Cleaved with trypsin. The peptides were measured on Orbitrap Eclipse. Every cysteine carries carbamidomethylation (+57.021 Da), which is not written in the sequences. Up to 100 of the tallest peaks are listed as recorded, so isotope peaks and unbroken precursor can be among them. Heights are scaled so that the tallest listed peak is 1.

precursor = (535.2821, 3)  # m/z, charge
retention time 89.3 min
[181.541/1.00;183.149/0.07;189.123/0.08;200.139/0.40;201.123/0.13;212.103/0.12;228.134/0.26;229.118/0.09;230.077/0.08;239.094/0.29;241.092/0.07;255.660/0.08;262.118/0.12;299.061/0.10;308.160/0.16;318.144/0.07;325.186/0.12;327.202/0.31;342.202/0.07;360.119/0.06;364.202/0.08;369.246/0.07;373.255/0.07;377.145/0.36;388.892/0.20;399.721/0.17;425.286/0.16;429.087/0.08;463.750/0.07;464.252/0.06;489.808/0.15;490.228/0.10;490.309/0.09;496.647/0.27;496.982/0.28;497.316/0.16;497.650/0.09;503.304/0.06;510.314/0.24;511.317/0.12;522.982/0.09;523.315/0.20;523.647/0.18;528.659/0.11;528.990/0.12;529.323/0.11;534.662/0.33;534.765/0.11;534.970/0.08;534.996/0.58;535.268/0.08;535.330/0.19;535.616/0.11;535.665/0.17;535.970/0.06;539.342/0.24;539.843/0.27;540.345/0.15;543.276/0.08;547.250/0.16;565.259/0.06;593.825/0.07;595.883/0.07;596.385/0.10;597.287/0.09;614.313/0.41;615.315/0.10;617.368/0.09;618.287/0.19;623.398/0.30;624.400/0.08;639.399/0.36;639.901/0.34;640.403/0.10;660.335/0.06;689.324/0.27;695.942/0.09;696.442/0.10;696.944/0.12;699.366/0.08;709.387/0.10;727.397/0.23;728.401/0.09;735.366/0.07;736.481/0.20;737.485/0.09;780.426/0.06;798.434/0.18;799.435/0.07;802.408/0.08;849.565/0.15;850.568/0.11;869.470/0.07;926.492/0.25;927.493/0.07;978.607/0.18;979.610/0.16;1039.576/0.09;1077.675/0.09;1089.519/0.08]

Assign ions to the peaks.
y2 +LG = 189.123; y5 +FND = 565.259; y7 +GI = 735.366; b2 +NL = 228.134; b3 +V = 327.202; b5 +SE = 543.276; b6 +A = 614.313; b7 +I = 727.397; b8 +A = 798.434; b9 +A = 869.470; b10 +G = 926.492; b11 +I = 1039.576; y5-H2O = 547.250; y6-H2O = 660.335; b6-NH3 = 597.287; b7-H2O = 709.387; b8-H2O = 780.426; a2 = 200.139; FND internal = 377.145; IFND internal = 490.228; b6 M+1 = 615.315; b7 M+1 = 728.401; b8 M+1 = 799.435; b10 M+1 = 927.493

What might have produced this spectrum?
NLVSEAIAAGIFNDLG
Match confidence: 0.99
Other candidates: none

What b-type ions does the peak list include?
b2, b3, b5, b6, b7, b8, b9, b10 and b11.

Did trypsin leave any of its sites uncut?
Zero.